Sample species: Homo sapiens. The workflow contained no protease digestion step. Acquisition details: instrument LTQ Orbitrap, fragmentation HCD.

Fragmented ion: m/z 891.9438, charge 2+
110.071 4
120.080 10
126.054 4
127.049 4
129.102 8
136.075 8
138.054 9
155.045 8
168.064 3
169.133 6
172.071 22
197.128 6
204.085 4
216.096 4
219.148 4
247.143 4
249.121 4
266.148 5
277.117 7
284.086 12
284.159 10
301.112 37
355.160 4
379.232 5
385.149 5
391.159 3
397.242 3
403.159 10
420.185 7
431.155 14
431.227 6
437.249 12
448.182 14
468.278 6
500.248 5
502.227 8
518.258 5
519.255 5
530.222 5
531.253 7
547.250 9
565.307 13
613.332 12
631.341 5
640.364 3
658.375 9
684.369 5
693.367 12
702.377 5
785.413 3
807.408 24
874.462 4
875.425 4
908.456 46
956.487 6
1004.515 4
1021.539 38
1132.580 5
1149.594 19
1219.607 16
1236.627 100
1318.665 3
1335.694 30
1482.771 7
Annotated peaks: 437.25 is y3; 565.31 is y4; 693.37 is y5; 807.41 is y6; 908.46 is y7; 1021.54 is y8; 1149.59 is y9; 1236.63 is y10; 1335.69 is y11; 1482.77 is y12; 172.07 is b2; 301.11 is b3; 448.18 is b4; 547.25 is b5; 875.43 is b8; 1004.52 is y8-NH3; 1132.58 is y9-NH3; 1219.61 is y10-NH3; 1318.67 is y11-NH3; 155.05 is b2-NH3; 284.09 is b3-NH3; 431.16 is b4-NH3; 530.22 is b5-NH3; 420.19 is a4; 519.26 is a5; 216.10 is int. SQ; 219.15 is int. FV-CO; 247.14 is int. FV; 249.12 is int. EF-CO; 277.12 is int. EF; 391.16 is int. NEF; 120.08 is imm F; 136.08 is imm Y
Top candidate: GNEFVSQLTNQQRYV
Est. probability: 99%
Could also be: none close
Mods: none | Monoisotopic mass: 1781.8697 Da | Mass error: +1.9 ppm | Explained intensity: 74% | From protein: Angiopoietin-2 (ANGPT2, O15123) | Observed mass: 1781.873 Da | Residues whose order the peaks leave open: G1-N2, R13-V15